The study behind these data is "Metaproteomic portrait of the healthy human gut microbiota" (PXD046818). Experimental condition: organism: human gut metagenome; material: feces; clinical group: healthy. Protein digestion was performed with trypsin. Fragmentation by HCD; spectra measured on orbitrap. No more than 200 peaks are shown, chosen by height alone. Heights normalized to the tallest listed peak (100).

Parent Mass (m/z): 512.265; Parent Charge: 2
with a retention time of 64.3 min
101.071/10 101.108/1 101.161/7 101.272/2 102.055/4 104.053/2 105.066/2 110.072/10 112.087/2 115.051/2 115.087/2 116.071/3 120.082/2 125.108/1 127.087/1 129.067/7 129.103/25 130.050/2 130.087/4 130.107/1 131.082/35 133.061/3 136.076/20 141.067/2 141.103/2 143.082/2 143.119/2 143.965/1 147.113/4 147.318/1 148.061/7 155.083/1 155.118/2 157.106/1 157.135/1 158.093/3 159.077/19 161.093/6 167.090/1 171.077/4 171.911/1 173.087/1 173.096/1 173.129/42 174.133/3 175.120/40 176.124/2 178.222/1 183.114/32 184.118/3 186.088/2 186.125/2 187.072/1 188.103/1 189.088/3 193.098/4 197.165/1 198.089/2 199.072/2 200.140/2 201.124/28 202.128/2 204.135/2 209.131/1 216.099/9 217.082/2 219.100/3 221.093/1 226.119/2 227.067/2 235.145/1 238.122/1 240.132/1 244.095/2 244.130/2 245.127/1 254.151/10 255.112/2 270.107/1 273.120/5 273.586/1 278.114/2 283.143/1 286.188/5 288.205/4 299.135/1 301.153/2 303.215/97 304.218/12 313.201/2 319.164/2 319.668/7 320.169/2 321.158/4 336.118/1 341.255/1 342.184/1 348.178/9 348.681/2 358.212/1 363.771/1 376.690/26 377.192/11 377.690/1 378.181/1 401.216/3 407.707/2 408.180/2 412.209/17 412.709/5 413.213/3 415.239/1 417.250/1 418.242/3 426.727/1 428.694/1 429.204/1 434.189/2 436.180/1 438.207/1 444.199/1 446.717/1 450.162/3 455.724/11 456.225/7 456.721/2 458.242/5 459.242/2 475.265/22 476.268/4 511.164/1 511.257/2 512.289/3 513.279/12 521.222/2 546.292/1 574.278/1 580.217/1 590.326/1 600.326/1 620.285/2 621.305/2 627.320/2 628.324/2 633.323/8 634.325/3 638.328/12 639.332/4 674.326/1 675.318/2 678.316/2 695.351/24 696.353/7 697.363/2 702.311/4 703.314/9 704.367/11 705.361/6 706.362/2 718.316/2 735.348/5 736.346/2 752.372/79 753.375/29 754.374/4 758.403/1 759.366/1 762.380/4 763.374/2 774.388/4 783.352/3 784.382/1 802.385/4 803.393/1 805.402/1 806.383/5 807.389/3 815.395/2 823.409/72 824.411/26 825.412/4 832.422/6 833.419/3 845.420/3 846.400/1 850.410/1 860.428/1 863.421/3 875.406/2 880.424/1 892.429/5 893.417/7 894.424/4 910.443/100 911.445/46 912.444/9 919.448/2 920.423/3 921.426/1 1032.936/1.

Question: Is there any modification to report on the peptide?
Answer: No modifications to list.

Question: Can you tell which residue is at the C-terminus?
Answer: Arginine, R.

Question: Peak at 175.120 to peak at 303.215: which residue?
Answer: Observed difference: 128.095. Matching residue: lysine (K). Residue mass: 128.095.

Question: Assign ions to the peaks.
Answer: 175.12: y1+ +R, 303.22: y2+ +K, 418.24: y3+ +D, 475.27: y4+ +G, 638.33: y5+ +Y, 319.67: y5++, 695.35: y6+ +G, 348.18: y6++, 752.37: y7+ +G, 376.69: y7++, 823.41: y8+ +A, 412.21: y8++, 910.44: y9+ +S, 455.72: y9++, 201.12: b2+ +IS, 158.09: y1-NH3+, 286.19: y2-NH3+, 401.22: y3-NH3+, 458.24: y4-NH3+, 621.31: y5-NH3+, 735.35: y7-NH3+, 805.40: y8-H2O+, 806.38: y8-NH3+, 892.43: y9-H2O+, 893.42: y9-NH3+, 446.72: y9-H2O++, 183.11: b2-H2O+, 254.15: b3-H2O+, 703.31: b8-H2O+, 173.13: a2+, 101.07: AG-CO internal, 115.05: GG internal, 129.07: AG internal, 131.08: SA-CO internal, 141.07: SA-H2O internal, 159.08: SA internal, 186.09: AGG internal, 193.10: GY-CO internal, 198.09: SAG-H2O internal, 216.10: SAG internal, 221.09: GY internal, 244.13: DK internal, 273.12: SAGG internal, 278.11: GGY internal, 301.15: GDK internal, 336.12: YGD internal, 101.11: K immonium, 112.09: R-NH3 immonium, 136.08: Y immonium, 174.13: a2+ isotope, 176.12: y1+ isotope, 184.12: b2-H2O+ isotope, 202.13: b2+ isotope, 304.22: y2+ isotope, 320.17: y5++ isotope, 348.68: y6++ isotope, 377.19: y7++ isotope, 377.69: y7++ 2nd isotope, 412.71: y8++ isotope, 413.21: y8++ 2nd isotope, 456.23: y9++ isotope, 459.24: y4-NH3+ isotope, 476.27: y4+ isotope, 639.33: y5+ isotope, 696.35: y6+ isotope, 697.36: y6+ 2nd isotope, 736.35: y7-NH3+ isotope, 753.38: y7+ isotope, 754.37: y7+ 2nd isotope, 807.39: y8-NH3+ isotope, 824.41: y8+ isotope, 825.41: y8+ 2nd isotope, 894.42: y9-NH3+ isotope, 911.45: y9+ isotope, 912.44: y9+ 2nd isotope

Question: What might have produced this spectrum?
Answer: ISAGGYGDKR (confident)

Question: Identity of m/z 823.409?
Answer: Ion: y8+. m/z: 823.409. Corresponds to the last 8 residues (AGGYGDKR), charge 1+.

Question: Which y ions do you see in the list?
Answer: y1, y2, y3, y4, y5, y6, y7, y8 and y9.